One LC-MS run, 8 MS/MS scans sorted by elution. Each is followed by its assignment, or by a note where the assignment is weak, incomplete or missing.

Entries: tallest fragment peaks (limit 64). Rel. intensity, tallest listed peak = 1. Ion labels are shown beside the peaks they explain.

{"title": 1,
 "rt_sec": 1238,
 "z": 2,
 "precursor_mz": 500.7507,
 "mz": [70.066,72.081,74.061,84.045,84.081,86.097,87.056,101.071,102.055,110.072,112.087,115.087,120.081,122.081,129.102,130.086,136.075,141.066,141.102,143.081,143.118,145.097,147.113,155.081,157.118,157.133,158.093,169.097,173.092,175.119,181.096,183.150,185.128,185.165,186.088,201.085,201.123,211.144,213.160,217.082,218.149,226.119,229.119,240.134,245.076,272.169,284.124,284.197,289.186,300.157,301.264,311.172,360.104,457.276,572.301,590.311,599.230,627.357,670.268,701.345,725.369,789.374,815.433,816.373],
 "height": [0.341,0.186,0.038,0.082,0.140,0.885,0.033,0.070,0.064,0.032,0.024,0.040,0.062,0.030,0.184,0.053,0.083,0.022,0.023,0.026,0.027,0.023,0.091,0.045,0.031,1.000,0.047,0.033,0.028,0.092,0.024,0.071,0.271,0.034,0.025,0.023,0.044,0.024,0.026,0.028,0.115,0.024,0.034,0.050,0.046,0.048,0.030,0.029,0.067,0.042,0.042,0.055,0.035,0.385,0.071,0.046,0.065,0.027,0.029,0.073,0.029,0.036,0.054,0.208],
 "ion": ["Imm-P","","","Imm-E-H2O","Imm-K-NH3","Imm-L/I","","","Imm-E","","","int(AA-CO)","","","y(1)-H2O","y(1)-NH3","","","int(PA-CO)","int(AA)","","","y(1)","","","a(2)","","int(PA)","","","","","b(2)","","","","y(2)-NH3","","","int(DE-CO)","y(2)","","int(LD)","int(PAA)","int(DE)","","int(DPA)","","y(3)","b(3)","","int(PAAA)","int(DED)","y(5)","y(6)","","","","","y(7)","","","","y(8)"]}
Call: ALDEDPAAAK, good, 95%
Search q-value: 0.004

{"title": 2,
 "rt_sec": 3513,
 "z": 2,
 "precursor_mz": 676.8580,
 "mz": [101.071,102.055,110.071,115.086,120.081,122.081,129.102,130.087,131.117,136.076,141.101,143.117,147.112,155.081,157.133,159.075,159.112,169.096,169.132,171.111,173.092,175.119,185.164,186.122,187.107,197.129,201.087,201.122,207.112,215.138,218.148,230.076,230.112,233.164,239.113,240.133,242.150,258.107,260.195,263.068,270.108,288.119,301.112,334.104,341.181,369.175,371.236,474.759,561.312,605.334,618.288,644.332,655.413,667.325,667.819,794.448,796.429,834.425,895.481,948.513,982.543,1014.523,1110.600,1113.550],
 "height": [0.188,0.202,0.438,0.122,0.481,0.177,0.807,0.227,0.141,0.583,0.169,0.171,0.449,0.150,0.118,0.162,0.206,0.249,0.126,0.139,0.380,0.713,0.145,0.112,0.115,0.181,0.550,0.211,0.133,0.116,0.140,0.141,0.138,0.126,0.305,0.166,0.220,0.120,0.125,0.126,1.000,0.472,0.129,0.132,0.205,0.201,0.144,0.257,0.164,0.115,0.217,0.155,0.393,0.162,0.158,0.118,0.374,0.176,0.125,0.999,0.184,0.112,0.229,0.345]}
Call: none found

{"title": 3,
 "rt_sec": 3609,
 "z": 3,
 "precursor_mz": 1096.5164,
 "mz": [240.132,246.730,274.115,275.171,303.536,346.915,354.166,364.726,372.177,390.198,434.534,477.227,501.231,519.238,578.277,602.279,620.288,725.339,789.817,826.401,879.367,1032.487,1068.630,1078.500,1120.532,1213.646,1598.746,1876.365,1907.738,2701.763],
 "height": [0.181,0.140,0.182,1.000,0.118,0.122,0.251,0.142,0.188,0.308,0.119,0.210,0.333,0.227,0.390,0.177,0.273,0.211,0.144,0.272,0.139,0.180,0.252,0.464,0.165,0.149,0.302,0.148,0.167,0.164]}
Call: unknown

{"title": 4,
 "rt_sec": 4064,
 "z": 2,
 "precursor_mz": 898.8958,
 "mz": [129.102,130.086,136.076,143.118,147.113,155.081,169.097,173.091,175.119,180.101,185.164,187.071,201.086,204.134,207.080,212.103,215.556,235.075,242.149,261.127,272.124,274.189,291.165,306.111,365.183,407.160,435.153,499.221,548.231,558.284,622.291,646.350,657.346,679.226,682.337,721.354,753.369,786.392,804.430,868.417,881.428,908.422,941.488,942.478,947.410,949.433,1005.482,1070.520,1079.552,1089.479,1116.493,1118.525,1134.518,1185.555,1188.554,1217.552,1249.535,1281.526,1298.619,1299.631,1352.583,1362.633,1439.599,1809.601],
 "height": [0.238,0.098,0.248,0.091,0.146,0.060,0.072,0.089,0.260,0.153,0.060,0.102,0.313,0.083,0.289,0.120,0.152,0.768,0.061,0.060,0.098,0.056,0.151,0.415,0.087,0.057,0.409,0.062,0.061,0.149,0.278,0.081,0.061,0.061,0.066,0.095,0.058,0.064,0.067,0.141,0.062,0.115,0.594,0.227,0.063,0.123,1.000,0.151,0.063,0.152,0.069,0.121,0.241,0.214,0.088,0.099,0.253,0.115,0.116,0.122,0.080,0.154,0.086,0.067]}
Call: not identified

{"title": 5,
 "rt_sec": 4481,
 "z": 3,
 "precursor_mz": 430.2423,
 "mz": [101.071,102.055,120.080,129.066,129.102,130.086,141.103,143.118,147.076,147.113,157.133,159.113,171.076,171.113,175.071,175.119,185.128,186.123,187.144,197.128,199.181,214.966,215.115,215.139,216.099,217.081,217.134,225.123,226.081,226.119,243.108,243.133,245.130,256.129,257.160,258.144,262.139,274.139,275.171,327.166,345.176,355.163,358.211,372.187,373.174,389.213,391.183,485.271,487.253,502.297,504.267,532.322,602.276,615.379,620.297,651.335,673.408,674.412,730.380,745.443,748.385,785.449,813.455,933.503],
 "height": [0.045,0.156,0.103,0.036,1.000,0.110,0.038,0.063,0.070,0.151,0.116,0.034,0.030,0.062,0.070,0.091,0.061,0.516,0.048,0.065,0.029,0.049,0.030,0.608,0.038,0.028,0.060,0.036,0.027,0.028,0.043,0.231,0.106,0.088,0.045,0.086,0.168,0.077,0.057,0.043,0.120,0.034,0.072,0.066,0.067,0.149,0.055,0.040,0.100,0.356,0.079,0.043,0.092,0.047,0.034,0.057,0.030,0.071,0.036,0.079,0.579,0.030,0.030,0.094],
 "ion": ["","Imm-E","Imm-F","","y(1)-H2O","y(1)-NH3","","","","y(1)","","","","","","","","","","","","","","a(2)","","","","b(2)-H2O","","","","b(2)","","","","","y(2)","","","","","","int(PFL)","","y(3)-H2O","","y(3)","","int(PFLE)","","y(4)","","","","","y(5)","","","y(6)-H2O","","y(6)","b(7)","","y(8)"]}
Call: LELGKPFLEDK, firm, 99%
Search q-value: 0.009
Looks chimeric with: SSVAIDTIINQK [z=3] - b(2) 175.071, b(3) 274.139, y(2) 275.171, b(4) 345.176, y(3) 389.213, y(4) 502.297, y(5) 615.379

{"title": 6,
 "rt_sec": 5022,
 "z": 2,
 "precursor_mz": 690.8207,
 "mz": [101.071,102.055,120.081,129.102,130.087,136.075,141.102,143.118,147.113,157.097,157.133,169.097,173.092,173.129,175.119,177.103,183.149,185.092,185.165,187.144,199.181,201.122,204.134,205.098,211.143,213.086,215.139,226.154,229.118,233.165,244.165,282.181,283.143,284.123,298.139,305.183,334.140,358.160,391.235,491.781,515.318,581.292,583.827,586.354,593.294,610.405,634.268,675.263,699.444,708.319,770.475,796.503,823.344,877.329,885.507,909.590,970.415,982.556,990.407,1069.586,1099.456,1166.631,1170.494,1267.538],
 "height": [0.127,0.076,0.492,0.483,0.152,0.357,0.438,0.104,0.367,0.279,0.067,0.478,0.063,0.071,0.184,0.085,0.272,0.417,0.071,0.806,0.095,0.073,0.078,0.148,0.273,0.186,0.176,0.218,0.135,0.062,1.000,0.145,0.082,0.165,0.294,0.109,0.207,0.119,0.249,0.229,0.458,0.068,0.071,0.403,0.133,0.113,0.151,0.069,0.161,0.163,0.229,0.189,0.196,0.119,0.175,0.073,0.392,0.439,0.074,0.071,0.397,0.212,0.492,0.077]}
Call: unidentified

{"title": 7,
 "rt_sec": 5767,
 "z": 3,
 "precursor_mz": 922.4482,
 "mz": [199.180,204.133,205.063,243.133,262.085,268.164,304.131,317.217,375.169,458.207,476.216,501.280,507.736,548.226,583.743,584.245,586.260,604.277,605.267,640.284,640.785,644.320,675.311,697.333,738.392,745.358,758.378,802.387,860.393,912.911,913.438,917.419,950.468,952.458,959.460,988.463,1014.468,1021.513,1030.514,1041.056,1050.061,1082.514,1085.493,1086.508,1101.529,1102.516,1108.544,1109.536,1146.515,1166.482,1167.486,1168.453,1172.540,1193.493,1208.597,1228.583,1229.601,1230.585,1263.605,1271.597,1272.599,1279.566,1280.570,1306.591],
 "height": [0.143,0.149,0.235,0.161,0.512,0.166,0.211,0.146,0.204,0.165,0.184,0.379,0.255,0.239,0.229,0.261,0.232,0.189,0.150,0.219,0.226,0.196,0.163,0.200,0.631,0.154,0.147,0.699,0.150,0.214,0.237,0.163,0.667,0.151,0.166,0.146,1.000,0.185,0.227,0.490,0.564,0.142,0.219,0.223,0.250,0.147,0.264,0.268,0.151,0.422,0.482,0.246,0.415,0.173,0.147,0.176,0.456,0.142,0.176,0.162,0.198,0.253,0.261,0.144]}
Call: no confident match

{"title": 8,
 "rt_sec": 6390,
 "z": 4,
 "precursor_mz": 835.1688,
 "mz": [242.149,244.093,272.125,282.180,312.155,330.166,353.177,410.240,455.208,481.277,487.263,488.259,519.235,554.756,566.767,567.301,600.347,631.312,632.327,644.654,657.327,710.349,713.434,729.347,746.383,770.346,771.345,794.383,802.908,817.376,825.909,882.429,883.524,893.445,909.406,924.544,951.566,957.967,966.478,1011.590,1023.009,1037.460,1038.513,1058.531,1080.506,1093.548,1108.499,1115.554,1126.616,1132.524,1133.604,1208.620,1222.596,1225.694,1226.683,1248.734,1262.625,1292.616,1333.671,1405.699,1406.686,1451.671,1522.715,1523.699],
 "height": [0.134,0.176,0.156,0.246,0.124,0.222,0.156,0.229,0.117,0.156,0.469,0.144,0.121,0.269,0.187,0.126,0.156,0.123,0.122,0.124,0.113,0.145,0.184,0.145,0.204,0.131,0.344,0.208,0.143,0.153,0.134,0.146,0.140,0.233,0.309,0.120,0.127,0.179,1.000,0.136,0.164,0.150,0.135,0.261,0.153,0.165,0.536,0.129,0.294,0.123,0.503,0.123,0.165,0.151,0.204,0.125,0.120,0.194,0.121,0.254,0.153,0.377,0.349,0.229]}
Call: no peptide assigned

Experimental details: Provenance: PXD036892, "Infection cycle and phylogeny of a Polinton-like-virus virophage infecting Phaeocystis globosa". The study isolates and characterises a virophage (PgVV-14T) that co-infects the alga Phaeocystis globosa together with the giant virus PgV-14T. Proteomics was done on purified viral particles, a virophage-only lysate, and infected versus control cells at early, middle and late infection (4, 6 and 8 h). Viral lysates: SDS lysis, SDS-PAGE and in-gel trypsin digestion, 60 min gradient. Cells: SDS lysis, bead beating and sonication, S-Trap in-solution trypsin digestion, 120 min gradient. Nano-LC-MS/MS on Q Exactive Plus or HF, positive mode, data-dependent HCD. Experimental condition: method: Q Exactive HF. Protease used: trypsin. Fragmentation was done with HCD.